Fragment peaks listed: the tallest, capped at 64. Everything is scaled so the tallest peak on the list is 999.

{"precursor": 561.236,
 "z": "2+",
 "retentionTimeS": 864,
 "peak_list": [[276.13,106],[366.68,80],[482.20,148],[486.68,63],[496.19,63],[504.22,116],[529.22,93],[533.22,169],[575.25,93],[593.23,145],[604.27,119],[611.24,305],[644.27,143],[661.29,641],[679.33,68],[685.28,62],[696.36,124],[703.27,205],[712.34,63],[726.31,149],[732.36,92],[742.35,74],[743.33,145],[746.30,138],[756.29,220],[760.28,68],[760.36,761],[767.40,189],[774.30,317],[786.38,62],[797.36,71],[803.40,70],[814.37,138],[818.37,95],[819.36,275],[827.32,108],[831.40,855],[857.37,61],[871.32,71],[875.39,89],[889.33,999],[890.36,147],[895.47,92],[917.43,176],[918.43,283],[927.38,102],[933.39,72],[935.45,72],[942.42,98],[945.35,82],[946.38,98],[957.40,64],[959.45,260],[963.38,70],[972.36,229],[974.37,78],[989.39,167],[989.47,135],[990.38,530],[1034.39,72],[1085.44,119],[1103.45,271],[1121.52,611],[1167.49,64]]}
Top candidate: GEHGTEYDTL (prob. 99%)
Modified residues: none
Calculated monoisotopic mass: 1120.4673 Da
Matched intensity: 27%
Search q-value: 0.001
Neutral mass: 1120.457 Da
Identified fragments:
482.20: b5
486.68: b9-H2O++
593.23: b6-H2O
611.24: b6
746.30: a7
756.29: b7-H2O
774.30: b7
871.32: b8-H2O
889.33: b8
972.36: b9-H2O
990.38: b9

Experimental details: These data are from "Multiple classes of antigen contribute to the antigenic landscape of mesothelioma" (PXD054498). The sample originates from Homo sapiens. The sample: material: pleural effusion cells; clinical group: epithelioid malignant pleural mesothelioma; extract: HLA class I peptides (W6/32 immunoprecipitation). Sample preparation did not include digestion with a protease. Analysis was carried out on Bruker Daltonics timsTOF series.